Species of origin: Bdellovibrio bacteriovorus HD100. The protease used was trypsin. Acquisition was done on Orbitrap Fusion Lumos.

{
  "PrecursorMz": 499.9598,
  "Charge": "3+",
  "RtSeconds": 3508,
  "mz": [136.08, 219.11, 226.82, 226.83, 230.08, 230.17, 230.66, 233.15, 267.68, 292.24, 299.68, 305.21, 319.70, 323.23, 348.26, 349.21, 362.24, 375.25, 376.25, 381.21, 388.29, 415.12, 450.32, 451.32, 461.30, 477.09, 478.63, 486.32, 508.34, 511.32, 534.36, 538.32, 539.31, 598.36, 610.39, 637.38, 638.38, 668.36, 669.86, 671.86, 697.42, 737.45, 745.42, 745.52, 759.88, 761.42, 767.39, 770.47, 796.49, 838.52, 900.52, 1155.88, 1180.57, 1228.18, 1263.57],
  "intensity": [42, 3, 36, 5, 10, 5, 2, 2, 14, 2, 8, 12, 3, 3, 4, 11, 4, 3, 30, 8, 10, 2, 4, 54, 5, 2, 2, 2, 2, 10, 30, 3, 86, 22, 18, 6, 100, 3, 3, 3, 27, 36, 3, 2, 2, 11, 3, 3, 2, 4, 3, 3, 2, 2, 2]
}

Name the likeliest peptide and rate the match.
[+304.2071]-AYVVYM[+15.9949]K[+304.2071]
Confidence: 0.99

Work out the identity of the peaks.
  136.08 imm(Y)
  267.68 y2-CH4SO++
  299.68 y2++
  305.21 cleaved tag
  348.26 a1
  349.21 y3-CH4SO++
  376.25 b1
  381.21 y3++
  451.32 y1
  511.32 a2
  534.36 y2-CH4SO
  539.31 b2
  598.36 y2
  610.39 a3
  638.38 b3
  697.42 y3-CH4SO
  737.45 b4
  761.42 y3
  796.49 y4-CH4SO
  900.52 b5

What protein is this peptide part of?
Pmm protein (pmm, Q6MRQ8), residues 31 to 37.

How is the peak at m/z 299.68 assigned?
The signal at m/z 299.68 is annotated y2++: the last 2 residues (MK), charge 2+.

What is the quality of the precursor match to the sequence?
The theoretical m/z is 499.9592, which gives an error of +1.2 ppm.

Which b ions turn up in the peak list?
b1, b2, b3, b4 and b5.